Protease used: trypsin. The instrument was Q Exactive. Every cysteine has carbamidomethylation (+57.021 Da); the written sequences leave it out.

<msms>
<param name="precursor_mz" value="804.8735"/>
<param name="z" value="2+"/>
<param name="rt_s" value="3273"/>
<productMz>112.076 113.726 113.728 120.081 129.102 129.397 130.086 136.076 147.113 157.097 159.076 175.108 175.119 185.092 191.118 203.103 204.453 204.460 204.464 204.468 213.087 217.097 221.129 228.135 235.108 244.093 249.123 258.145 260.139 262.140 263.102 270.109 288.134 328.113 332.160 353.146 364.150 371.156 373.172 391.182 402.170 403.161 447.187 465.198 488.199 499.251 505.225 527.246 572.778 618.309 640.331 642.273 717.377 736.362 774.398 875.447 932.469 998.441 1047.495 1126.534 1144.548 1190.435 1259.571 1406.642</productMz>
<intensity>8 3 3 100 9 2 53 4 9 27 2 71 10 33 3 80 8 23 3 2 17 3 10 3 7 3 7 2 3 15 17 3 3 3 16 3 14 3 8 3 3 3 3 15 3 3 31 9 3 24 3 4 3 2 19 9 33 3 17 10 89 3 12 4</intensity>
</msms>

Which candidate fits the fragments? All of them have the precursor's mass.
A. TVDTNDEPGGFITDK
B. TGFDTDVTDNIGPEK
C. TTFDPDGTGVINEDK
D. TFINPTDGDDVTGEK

TTFDPDGTGVINEDK, candidate C. b and y ion matches: 2 for A, 2 for B, 16 for C and 2 for D.

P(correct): 0.99
Peak identities:
mz,ion
147.11,y(1) +K
262.14,y(2) +D
391.18,y(3) +E
505.23,y(4) +N
618.31,y(5) +I
717.38,y(6) +V
774.40,y(7) +G
875.45,y(8) +T
932.47,y(9) +G
1047.50,y(10) +D
1144.55,y(11) +P
572.78,y(11)^2
1259.57,y(12) +D
1406.64,y(13) +F
203.10,b(2) +TT
465.20,b(4) +FD
129.10,y(1)-H2O
130.09,y(1)-NH3
373.17,y(3)-H2O
488.20,y(4)-NH3
1126.53,y(11)-H2O
185.09,b(2)-H2O
332.16,b(3)-H2O
447.19,b(4)-H2O
175.11,a(2)
157.10,GV internal
159.08,GT internal
213.09,DP internal
221.13,TF-CO internal
228.14,IN internal
235.11,FD-CO internal
244.09,NE internal
249.12,TF internal
258.15,TGV internal
263.10,FD internal
270.11,PDG internal
328.11,DPD internal
364.15,TFD internal
371.16,PDGT internal
527.25,PDGTGV internal
120.08,imm. F